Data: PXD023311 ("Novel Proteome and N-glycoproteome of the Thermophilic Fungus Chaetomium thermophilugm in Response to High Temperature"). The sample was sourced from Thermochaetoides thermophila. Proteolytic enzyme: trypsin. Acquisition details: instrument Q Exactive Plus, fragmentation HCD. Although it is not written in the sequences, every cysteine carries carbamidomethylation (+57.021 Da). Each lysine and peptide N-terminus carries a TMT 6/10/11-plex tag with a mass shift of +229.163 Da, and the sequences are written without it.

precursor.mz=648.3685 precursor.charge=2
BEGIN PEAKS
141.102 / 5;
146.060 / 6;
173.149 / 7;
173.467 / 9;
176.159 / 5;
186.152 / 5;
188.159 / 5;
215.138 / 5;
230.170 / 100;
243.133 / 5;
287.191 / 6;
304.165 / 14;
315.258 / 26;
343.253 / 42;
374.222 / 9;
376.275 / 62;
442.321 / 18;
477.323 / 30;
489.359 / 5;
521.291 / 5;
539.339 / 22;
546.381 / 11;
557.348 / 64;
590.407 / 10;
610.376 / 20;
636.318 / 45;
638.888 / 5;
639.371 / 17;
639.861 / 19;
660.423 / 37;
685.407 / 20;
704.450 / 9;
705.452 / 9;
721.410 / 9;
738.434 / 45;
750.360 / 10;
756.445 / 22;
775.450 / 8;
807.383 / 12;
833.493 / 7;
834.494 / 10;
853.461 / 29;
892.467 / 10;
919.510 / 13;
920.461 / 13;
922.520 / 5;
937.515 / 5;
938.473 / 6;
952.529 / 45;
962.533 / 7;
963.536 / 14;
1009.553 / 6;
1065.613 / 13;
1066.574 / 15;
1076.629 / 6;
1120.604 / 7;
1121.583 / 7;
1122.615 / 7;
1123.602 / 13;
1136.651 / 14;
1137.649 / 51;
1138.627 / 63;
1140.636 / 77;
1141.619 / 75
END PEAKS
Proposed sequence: GSFDNGLK
Assignment confidence: 0.99
Modified residues: only the fixed ones
Chemical formula: C52[13C]8H96N12[15N]2O17
Matched intensity: 30%
Bond coverage: 7 of 7
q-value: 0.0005
Protein: Succinate--CoA ligase [ADP-forming] subunit beta, mitochondrial (CTHT_0005390, G0RY46)
Annotated peaks:
BEGIN PEAKS
141.102 / 5 ?;
146.060 / 6 ?;
173.149 / 7 ?;
173.467 / 9 ?;
176.159 / 5 ?;
186.152 / 5 ?;
188.159 / 5 ?;
215.138 / 5 ?;
230.170 / 100 cleaved tag;
243.133 / 5 ?;
287.191 / 6 b1;
304.165 / 14 ?;
315.258 / 26 ?;
343.253 / 42 ?;
374.222 / 9 b2;
376.275 / 62 y1;
442.321 / 18 ?;
477.323 / 30 ?;
489.359 / 5 y2;
521.291 / 5 b3;
539.339 / 22 ?;
546.381 / 11 y3;
557.348 / 64 ?;
590.407 / 10 ?;
610.376 / 20 ?;
636.318 / 45 b4;
638.888 / 5 ?;
639.371 / 17 precursor-H2O(2+);
639.861 / 19 precursor-NH3(2+);
660.423 / 37 y4;
685.407 / 20 ?;
704.450 / 9 ?;
705.452 / 9 ?;
721.410 / 9 ?;
738.434 / 45 ?;
750.360 / 10 b5;
756.445 / 22 ?;
775.450 / 8 y5;
807.383 / 12 b6;
833.493 / 7 ?;
834.494 / 10 ?;
853.461 / 29 ?;
892.467 / 10 a7;
919.510 / 13 ?;
920.461 / 13 b7;
922.520 / 5 y6;
937.515 / 5 ?;
938.473 / 6 ?;
952.529 / 45 ?;
962.533 / 7 ?;
963.536 / 14 ?;
1009.553 / 6 y7;
1065.613 / 13 ?;
1066.574 / 15 ?;
1076.629 / 6 ?;
1120.604 / 7 ?;
1121.583 / 7 ?;
1122.615 / 7 ?;
1123.602 / 13 ?;
1136.651 / 14 ?;
1137.649 / 51 ?;
1138.627 / 63 ?;
1140.636 / 77 ?;
1141.619 / 75 ?
END PEAKS
Likely co-fragmented peptide: IVDQAYK (2+), giving 442.321 (b2) | 539.339 (y2) | 557.348 (b3) | 610.376 (y3) | 685.407 (b4) | 738.434 (y4) | 756.445 (b5) | 853.461 (y5) | 919.510 (b6) | 952.529 (y6)